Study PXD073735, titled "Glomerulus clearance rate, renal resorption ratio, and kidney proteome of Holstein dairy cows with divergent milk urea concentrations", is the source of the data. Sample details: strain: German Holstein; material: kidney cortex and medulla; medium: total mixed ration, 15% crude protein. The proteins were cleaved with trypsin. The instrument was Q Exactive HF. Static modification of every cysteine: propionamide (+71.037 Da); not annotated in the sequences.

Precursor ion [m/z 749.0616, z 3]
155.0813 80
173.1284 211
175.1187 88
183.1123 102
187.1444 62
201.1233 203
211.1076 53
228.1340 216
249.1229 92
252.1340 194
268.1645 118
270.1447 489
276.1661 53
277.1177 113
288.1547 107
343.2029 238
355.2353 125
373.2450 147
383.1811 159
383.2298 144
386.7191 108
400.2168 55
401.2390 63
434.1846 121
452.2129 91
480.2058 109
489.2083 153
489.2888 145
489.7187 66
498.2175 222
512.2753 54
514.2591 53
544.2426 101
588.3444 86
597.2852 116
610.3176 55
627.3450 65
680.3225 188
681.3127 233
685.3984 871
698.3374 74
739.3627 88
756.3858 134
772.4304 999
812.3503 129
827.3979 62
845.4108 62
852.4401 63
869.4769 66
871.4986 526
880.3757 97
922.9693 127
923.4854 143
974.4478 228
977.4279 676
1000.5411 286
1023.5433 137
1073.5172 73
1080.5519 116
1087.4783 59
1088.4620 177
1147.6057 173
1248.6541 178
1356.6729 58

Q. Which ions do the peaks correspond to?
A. 175.1187 is y1, 276.1661 is y2, 588.3444 is y5, 685.3984 is y6, 343.2029 is y6++, 772.4304 is y7, 386.7191 is y7++, 871.4986 is y8, 1000.5411 is y9, 1147.6057 is y10, 1248.6541 is y11, 922.9693 is y17++, 201.1233 is b2, 288.1547 is b3, 401.2390 is b4, 183.1123 is b2-H2O, 270.1447 is b3-H2O, 383.2298 is b4-H2O, 1080.5519 is b11-H2O, 1356.6729 is b13-H2O, 173.1284 is a2, 373.2450 is a4, 155.0813 is int. PG, 249.1229 is int. TF, 268.1645 is int. IPG, 277.1177 is int. FE, 498.2175 is int. PGLDD, 597.2852 is int. PGLDDV

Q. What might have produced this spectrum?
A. LSSIPGLDDVTFEVSPVNVTR (99%)

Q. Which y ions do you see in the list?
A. y1, y2, y5, y6, y7, y8, y9, y10, y11 and y17.

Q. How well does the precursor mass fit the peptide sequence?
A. Referenced to the computed m/z of 749.0619, the error is -0.4 ppm.

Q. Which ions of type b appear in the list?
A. b2, b3 and b4.

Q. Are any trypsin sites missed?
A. It has none.